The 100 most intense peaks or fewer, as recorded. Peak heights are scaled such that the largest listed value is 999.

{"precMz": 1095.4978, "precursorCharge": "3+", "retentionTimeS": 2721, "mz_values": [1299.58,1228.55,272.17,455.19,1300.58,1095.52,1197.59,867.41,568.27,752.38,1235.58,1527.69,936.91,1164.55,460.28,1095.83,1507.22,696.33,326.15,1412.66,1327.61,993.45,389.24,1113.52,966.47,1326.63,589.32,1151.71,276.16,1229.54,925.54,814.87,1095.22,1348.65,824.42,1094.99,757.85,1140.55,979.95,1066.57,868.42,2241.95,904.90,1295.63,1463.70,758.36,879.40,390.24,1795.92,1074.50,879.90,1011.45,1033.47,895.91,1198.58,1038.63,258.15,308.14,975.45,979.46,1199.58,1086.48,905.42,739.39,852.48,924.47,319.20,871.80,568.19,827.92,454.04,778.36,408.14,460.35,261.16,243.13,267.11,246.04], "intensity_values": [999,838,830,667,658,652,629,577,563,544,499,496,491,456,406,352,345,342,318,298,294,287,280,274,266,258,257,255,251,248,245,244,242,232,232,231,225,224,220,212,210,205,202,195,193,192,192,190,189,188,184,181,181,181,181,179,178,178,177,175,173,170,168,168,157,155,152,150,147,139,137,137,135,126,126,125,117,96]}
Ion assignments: y2 +EK at 276.16; y3 +L at 389.24; y4 +A at 460.28; y5 +E at 589.32; y6 +Y at 752.38; y7 +D at 867.41; y8 +V at 966.47; y9 +M(ox) at 1113.52; y10 +D at 1228.55; y11 +A at 1299.58; y12 +L at 1412.66; y13 +D at 1527.69; b3 +TSH at 326.15; b4 +E at 455.19; b5 +I at 568.27; b6 +Q at 696.33; b7 +K at 824.42; b9 +IE at 1066.57; b12^2 +M(ox)WD at 757.85; b13^2 +N at 814.87; b14^2 +E at 879.40; b15^2 +D at 936.91; b16^2 +L at 993.45; b18^2 +AD at 1086.48; y2-18 at 258.15; y10-64 at 1164.55; y11-64 at 1235.58; y13-64 at 1463.70; b3-18 at 308.14; internal EI at 243.13; internal HE at 267.11; internal DYE at 408.14; y11 13C at 1300.58
Shortlist:
1. TSHEIQKIEM(ox)WDNEDLADM(ox)VDYEALEK [strong, 95%]
PTMs: oxidation on M10 and oxidation on M19
Error: +5.4 ppm
Intensity explained: 54%
Bonds covered: 20 of 26
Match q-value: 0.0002
Neutral mass: 3283.472 Da

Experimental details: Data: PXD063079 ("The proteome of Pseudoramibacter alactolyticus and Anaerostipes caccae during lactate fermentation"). Species listed for the study: Anaerostipes caccae and Pseudoramibacter alactolyticus. Sample details: material: cells; time: mid-exponential phase. Protein cleavage by trypsin. Instrument and fragmentation method: Q Exactive, HCD.